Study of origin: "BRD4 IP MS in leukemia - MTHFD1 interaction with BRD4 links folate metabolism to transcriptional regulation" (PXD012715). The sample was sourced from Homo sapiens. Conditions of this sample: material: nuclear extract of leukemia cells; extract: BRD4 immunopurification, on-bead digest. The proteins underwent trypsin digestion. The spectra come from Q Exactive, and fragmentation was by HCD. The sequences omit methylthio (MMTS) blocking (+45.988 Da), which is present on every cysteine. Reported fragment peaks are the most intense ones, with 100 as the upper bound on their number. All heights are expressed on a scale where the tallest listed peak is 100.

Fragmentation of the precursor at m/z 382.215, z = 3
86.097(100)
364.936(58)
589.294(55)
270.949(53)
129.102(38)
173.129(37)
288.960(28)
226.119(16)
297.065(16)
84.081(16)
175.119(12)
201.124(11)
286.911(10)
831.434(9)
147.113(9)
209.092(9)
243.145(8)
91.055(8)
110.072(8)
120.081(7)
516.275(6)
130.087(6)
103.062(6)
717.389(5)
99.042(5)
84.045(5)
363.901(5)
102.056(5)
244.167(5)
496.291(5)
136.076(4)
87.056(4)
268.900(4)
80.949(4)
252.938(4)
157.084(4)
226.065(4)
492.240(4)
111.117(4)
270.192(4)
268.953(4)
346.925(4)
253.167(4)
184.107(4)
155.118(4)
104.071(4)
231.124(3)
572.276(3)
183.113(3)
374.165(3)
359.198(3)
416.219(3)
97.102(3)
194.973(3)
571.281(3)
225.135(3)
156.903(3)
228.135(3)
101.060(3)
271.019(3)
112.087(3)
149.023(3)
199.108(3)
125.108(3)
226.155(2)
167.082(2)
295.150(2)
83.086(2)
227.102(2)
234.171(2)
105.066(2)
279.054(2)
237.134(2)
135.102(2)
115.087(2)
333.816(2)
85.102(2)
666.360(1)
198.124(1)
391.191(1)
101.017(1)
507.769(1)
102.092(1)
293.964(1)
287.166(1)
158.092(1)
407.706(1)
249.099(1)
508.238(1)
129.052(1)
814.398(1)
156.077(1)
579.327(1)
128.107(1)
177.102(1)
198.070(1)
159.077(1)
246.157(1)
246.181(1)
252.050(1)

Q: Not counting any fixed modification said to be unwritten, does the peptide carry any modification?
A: No, there is none to report.

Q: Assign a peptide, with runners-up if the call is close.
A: LSINKPTSER
Match confidence: secure, 99%

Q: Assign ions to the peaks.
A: imm(E-H2O) (84.045), imm(K-NH3) (84.081), imm(L/I) (86.097), imm(N) (87.056), imm(E) (102.056), imm(R-NH3) (112.087), y1-NH3 (158.092), a2 (173.129), y1 (175.119), b2-H2O (183.113), b2 (201.124), y5^2+ (295.150), y6^2+ (359.198), y3-NH3 (374.165), y3 (391.191), y7-NH3^2+ (407.706), y7^2+ (416.219), y4 (492.240), y9-NH3^2+ (507.769), y9^2+ (516.275), y5-H2O (571.281), y5 (589.294), y6 (717.389), y7-NH3 (814.398), y7 (831.434)

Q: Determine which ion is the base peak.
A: That peak, m/z 86.097, is imm(L/I): the immonium ion of leucine or isoleucine.